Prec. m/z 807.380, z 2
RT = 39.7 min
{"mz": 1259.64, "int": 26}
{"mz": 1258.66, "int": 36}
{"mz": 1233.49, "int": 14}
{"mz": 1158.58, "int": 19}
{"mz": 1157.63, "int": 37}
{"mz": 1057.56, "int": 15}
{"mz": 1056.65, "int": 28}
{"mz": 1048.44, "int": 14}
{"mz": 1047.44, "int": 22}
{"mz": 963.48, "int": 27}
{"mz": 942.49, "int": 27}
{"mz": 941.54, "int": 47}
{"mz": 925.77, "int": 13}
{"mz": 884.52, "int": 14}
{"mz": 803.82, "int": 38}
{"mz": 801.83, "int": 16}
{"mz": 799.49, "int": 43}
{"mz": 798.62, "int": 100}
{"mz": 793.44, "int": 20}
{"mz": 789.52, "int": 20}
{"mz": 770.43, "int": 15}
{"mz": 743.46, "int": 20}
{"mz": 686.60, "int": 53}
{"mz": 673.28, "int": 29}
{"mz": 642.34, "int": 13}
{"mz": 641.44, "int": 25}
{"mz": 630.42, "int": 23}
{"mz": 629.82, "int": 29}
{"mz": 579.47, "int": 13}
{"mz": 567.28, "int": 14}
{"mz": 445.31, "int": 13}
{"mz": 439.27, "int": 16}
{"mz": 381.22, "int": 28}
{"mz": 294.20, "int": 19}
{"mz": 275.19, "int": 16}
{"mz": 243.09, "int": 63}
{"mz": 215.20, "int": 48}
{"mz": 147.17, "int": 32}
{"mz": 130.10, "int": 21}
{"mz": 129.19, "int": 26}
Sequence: MREQQPNYWSFK (confidence 0.99)
Molecular formula: C73H104N20O20S | Theoretical neutral mass: 1612.7456 Da | Matched intensity: 37% | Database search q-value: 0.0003 | Species: Mus musculus | Neutral mass: 1612.745 Da | Order not shown by the fragments: M1-Q5
Peak identities:
y1-H2O	129.19
y1	147.17
y2	294.20
y3	381.22
y4	567.28
b5	673.28
b6	770.43
parent-H2O²⁺	798.62
b7	884.52
y7	941.54
y7+i	942.49
b8	1047.44
b8+i	1048.44
b9	1233.49

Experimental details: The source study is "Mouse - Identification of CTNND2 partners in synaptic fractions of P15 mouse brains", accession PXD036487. The sample was obtained from Mus musculus. The sample: strain: Swiss; material: brain synaptic membrane fraction; time: postnatal day 15. Digestion of the proteins employed trypsin. These are HCD spectra acquired on Orbitrap Fusion. Expect fragment mass errors of up to 0.5 m/z.